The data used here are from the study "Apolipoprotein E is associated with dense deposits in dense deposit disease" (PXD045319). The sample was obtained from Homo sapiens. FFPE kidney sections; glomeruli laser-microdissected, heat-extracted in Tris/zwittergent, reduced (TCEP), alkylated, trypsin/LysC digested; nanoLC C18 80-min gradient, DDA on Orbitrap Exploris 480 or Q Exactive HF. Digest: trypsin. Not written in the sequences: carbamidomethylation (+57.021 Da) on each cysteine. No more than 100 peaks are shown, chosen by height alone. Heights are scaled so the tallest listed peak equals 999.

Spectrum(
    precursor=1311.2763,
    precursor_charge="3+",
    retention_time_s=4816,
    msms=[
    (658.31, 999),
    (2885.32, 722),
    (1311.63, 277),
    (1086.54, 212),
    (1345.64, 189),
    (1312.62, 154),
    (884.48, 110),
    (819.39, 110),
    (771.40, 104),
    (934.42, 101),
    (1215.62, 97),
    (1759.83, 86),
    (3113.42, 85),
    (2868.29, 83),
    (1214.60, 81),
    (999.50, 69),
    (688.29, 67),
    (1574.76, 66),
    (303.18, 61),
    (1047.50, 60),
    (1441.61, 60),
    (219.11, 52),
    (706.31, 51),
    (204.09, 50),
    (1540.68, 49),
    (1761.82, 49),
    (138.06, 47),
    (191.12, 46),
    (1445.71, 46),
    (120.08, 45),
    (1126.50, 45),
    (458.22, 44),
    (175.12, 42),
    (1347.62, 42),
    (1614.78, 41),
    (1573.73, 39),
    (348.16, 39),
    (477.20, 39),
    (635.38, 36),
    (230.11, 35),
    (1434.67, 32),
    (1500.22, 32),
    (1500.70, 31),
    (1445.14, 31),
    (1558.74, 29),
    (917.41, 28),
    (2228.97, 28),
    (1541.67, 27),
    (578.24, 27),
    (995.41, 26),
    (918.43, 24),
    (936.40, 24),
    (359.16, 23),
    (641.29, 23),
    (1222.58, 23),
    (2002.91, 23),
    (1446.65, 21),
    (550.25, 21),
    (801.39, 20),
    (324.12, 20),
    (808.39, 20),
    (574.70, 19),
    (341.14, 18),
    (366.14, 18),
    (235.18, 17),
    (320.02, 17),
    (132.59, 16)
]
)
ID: AFEETQIDIPGGGSHGGSTMSLWEVMQSDLIPEEQR
Conf.: near certain
Formula: C168H259N45O60S2
Monoisotopic mass: 3930.8040 Da
Cleavages seen: 19 of 35
Protein's organism: Homo sapiens
Precursor neutral mass: 3930.807 Da
Stretches of unproven order: A1-F2, P10-L22, E24-V25, P32-E34
What each peak is: 658.31 (y5); 2885.32 (y27); 1086.54 (y9); 1345.64 (y11); 884.48 (y7); 819.39 (b7); 771.40 (y6); 934.42 (b8); 1759.83 (y14); 3113.42 (y29); 2868.29 (y27-NH3); 1214.60 (y10); 999.50 (y8); 688.29 (b6-H2O); 303.18 (y2); 1047.50 (b9); 219.11 (b2); 706.31 (b6); 191.12 (a2); 120.08 (imm F); 458.22 (TQID internal); 175.12 (y1); 1573.73 (y13); 348.16 (b3); 477.20 (b4); 230.11 (TQ internal); 1434.67 (y27-NH3++); 917.41 (b8-NH3); 578.24 (b5); 641.29 (y5-NH3); 550.25 (a5); 801.39 (b7-H2O)